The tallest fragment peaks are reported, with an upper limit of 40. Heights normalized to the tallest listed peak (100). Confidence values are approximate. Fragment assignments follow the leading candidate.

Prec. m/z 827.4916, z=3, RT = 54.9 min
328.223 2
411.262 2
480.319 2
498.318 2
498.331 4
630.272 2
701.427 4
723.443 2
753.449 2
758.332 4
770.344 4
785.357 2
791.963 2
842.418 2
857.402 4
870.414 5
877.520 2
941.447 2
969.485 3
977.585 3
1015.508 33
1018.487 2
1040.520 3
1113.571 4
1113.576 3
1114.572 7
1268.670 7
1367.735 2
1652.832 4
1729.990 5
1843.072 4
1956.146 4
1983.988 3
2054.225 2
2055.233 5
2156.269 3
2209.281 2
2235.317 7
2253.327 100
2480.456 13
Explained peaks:
791.963  y15 2+
1729.990  y16 +F
1843.072  y17 +I
1956.146  y18 +L
2055.233  y19 +V
2156.269  y20 +T
2253.327  y21 +P
2235.317  y21-H2O
2480.456  p
411.262  internal-IPTV
Likeliest peptide: NIPTVLIFKNGEVVDKLVGVTPK
Estimated confidence: 0.90
PTMs: none
Monoisotopic mass: 2479.4414 Da
Error: +4.7 ppm
Explained intensity: 54%
Bonds covered: 7 of 22
Taxon: Chryseobacterium nematophagum
Observed mass: 2479.453 Da

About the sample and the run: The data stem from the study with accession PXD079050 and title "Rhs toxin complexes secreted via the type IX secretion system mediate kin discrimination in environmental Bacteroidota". The biological source of the sample is Chryseobacterium nematophagum. Sample details: material: culture supernatant (secreted proteins); time: overnight culture; extract: TCA precipitation. The peptides come from proteins digested with trypsin. The data come from timsTOF HT.